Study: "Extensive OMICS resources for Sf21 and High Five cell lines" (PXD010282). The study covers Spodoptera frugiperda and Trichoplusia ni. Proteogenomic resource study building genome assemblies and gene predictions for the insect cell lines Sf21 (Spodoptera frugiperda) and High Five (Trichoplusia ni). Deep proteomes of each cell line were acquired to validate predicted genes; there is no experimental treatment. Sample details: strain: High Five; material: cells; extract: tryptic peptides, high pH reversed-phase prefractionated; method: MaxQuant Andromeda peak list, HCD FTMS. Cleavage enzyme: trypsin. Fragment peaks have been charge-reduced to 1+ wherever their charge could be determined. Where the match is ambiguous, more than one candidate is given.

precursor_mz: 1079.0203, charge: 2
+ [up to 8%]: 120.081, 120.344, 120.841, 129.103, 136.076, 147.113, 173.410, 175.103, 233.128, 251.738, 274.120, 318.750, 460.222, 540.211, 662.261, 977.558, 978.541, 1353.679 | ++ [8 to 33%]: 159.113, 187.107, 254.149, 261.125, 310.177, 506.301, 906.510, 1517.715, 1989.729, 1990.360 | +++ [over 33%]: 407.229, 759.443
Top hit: SVGSFYYDNFAFPGVVPYK (confidence 0.99)
Modified residues: none; Formula: C106H141N21O28; Theoretical neutral mass: 2156.0255 Da; Explained intensity: 79%; Bond coverage: 9 of 18; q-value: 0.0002
Fragment ions:
- 407.229: y3
- 759.443: y7
- 906.510: y8
- 310.177: y2
- 261.125: int. PY
- 506.301: y4
- 187.107: b2
- 254.149: int. PGV
- 159.113: a2
- 120.081: F immonium
- 540.211: int. YDNF
- 977.558: y9
- 1353.679: y12
- 233.128: int. PY-CO
- 136.076: Y immonium
- 460.222: b5-H2O
- 147.113: y1
- 129.103: y1-H2O